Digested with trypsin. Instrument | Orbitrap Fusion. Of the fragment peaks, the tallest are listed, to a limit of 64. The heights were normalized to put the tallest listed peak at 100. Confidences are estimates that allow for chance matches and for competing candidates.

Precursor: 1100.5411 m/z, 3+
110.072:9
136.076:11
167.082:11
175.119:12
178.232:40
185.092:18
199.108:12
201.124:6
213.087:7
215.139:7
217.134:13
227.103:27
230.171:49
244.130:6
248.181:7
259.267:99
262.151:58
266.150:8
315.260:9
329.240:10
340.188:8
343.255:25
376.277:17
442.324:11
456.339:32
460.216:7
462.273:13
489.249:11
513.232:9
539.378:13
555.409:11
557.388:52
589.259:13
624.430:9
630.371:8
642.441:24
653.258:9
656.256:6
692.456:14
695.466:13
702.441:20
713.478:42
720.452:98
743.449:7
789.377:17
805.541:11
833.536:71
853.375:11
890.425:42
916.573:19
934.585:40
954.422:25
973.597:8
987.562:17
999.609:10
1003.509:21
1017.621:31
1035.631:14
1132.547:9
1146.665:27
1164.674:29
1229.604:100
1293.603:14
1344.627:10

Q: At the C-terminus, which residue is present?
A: Arginine (R).

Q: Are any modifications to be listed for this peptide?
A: Yes, the peptide is modified: a TMT 6/10/11-plex tag on the N-terminus and oxidation on M24.

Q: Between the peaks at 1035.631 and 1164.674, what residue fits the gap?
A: Difference 129.043, in line with glutamate (E) (residue mass 129.043).

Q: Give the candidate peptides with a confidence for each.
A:
- (+229.16)-LLTYLTTEPSVNDSQDPEITSIEM(+15.99)DSR 99%

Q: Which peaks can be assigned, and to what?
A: 1229.604 y11-CH4SO; 720.452 b4; 833.536 b5; 262.151 y2; 557.388 b3; 230.171 intact tag; 890.425 y8-CH4SO; 934.585 b6; 456.339 b2; 1017.621 b7-H2O; 1164.674 b8; 227.103 int EP; 1146.665 b8-H2O; 954.422 y8; 343.255 b1; 1003.509 y9-CH4SO; 702.441 b4-H2O; 916.573 b6-H2O; 185.092 int PS; 789.377 y7-CH4SO; 1293.603 y11; 692.456 a4; 1035.631 b7; 589.259 y5-CH4SO; 539.378 b3-H2O; 175.119 y1; 199.108 int EP-CO; 167.082 int PS-H2O; 853.375 y7; 805.541 a5; 136.076 imm. Y; 1344.627 y12-CH4SO; 653.258 y5; 513.232 int PSVND; 315.260 a1; 1132.547 y10-CH4SO; 340.188 int PEI; 460.216 y4-CH4SO; 215.139 int LT; 213.087 int DP; 201.124 int SI

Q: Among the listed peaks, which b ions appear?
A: b1, b2, b3, b4, b5, b6, b7 and b8.